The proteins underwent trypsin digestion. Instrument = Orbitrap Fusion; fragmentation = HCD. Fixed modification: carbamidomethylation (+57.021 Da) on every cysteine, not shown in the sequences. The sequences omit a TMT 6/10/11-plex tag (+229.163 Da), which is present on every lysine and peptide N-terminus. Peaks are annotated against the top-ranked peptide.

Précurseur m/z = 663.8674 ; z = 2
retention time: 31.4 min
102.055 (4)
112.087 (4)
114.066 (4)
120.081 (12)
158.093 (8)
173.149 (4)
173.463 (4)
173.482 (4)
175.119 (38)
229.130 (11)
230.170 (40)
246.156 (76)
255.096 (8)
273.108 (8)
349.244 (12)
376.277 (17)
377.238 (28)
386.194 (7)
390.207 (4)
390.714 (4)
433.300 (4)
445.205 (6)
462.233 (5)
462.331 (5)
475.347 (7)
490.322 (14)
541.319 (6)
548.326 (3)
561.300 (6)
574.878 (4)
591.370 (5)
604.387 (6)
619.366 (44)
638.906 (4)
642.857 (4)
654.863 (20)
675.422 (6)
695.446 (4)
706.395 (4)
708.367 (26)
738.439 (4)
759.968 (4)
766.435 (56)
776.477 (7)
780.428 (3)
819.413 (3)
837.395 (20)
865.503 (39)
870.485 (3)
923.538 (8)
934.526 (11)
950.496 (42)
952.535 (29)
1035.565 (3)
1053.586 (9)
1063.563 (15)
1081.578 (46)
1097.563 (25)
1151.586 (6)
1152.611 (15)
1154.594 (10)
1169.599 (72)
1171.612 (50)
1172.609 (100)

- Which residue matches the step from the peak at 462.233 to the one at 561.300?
  The gap equals 99.067 and corresponds to valine (V), which has a residue mass of 99.068.

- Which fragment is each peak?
  immonium E = 102.055; immonium R-17 = 112.087; immonium F = 120.081; y1-17 = 158.093; y1 = 175.119; y2-17 = 229.130; intact tag = 230.170; y2 = 246.156; a1 = 349.244; b1 = 377.238; y4-17 = 445.205; y4 = 462.233; a2 = 462.331; b2 = 490.322; y5 = 561.300; a3 = 591.370; b3 = 619.366; precursor-18(2+) = 654.863; y6 = 708.367; a4 = 738.439; b4 = 766.435; b5 = 865.503; b6-18 = 934.526; y8 = 950.496; b6 = 952.535; a7 = 1053.586; b7-18 = 1063.563; b7 = 1081.578; b8 = 1152.611

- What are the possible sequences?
  FLEFVSEAR
ID confidence: firm, 99%

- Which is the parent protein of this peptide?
  Uncharacterized protein (CHLRE_09g393543v5, A8J091), residues 159 to 167 (not unique: other genes encoding it, 1).

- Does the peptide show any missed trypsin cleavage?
  No site was missed.